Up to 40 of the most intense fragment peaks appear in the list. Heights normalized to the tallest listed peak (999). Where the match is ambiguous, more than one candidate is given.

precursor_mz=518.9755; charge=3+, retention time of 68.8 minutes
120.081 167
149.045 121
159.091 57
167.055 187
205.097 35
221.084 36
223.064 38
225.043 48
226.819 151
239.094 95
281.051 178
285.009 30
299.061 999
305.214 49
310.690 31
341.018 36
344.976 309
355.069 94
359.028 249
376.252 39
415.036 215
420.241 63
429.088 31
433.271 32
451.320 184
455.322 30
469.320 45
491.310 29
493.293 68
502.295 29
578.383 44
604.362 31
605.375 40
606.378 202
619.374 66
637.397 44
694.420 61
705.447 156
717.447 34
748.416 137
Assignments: 451.320 (y1); 748.416 (b5); 619.374 (b4); 694.420 (y3); 159.091 (imm W); 305.214 (cleaved tag); 637.397 (y2); 376.252 (b1); 433.271 (b2); 310.690 (y2-NH3(2+)); 502.295 (b3-H2O)
First choice: [TMTpro]-AGSVELGWK[TMTpro] (near certain)
Theoretical neutral mass: 1553.9063 Da
Precursor error: -1.0 ppm
Backbone bonds with an ion: 7 of 8
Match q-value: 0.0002
Measured neutral mass: 1553.905 Da
Order not shown by the fragments: S3-V4

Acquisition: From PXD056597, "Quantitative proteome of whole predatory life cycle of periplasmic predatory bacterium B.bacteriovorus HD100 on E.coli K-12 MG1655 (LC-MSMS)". The material is from Bdellovibrio bacteriovorus HD100. Sample details: strain: HD100 and K-12 MG1655; material: cell pellet; genotype: wild type; medium: Ca/HEPES buffer. The peptides come from proteins digested with trypsin. What were the spectra measured on? Orbitrap Fusion Lumos.